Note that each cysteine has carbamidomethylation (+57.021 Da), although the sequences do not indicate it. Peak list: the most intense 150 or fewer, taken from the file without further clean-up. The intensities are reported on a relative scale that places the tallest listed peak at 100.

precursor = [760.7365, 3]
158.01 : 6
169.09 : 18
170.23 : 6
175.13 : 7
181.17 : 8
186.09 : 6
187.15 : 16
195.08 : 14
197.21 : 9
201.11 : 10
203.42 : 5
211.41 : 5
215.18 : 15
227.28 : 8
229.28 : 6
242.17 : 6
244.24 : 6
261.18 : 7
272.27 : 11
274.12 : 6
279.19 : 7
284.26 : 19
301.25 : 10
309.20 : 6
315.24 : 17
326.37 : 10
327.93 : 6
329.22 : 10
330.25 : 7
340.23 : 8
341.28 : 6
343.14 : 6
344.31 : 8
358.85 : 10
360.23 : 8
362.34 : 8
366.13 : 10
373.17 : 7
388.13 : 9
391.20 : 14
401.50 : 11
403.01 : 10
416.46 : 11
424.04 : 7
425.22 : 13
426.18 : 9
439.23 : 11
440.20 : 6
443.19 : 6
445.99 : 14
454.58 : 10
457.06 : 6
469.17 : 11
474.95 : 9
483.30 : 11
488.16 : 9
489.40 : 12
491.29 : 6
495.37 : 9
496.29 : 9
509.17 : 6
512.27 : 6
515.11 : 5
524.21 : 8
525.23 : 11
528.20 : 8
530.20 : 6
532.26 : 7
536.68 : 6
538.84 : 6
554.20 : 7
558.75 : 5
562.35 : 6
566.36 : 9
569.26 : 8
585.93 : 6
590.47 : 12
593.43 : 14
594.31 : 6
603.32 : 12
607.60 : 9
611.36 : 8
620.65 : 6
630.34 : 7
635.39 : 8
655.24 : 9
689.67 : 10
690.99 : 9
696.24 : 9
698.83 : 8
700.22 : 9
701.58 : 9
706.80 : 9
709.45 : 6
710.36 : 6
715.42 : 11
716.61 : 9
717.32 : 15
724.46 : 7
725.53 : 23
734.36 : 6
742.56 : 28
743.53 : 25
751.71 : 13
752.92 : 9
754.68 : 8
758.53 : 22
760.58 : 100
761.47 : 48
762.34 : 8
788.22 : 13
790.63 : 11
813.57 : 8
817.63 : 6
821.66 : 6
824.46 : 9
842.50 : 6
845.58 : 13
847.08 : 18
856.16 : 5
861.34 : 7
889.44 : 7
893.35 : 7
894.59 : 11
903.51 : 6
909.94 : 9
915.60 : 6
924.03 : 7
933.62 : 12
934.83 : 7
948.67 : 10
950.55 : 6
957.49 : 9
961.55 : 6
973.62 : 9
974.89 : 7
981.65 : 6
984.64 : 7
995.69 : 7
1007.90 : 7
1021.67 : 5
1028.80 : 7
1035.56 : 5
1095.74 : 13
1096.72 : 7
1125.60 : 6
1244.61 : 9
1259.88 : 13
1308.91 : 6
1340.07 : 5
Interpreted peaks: 175.13 -> y1 +R, 401.50 -> y3 +IL, 701.58 -> y6 +NSV, 758.53 -> y7 +G, 845.58 -> y8 +S, 973.62 -> y9 +Q, 593.43 -> y11^2 +VL, 229.28 -> b3 +GNG, 790.63 -> b16^2, 201.11 -> a3
Interpretation: GNGELANNPIDVLQSGNSVILR
Est. probability: 90%
Close rivals: none
Modified residues: none; Calculated monoisotopic mass: 2279.1870 Da; Intensity explained: 8%; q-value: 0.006; Organism: Deinococcus radiodurans; Stretches of unproven order: G1-G3, E4-D11, V12-L13, N17-V19

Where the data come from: The digesting enzyme was trypsin. The peptide ions were fragmented by HCD. Fragment masses are of low resolution, good to about 0.5 m/z.